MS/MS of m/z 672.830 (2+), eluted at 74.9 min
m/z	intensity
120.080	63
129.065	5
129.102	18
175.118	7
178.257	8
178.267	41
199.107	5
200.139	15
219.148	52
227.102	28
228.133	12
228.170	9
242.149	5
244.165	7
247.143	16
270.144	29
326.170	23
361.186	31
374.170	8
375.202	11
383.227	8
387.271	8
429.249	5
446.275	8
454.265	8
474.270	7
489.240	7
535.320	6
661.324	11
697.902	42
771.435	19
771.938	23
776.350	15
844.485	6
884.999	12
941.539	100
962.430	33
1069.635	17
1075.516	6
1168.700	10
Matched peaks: 175.118 = y1; 242.149 = a2; 270.144 = b2; 383.227 = b3; 489.240 = y4; 661.324 = y6; 776.350 = y7; 962.430 = y8; 1075.516 = y9
Hits:
1. (fo)-LQLWDTAGQER | 0.45
2. (fo)-LQIWDTAGQER | 0.45
Leucine and isoleucine cannot be told apart here.
Neutral mass: 1343.645 Da

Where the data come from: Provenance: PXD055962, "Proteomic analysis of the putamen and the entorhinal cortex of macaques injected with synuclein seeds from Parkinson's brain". Sample details: organism: Papio (baboon). Digestion enzyme: trypsin. Fragmentation by HCD; spectra measured on Orbitrap Fusion Lumos.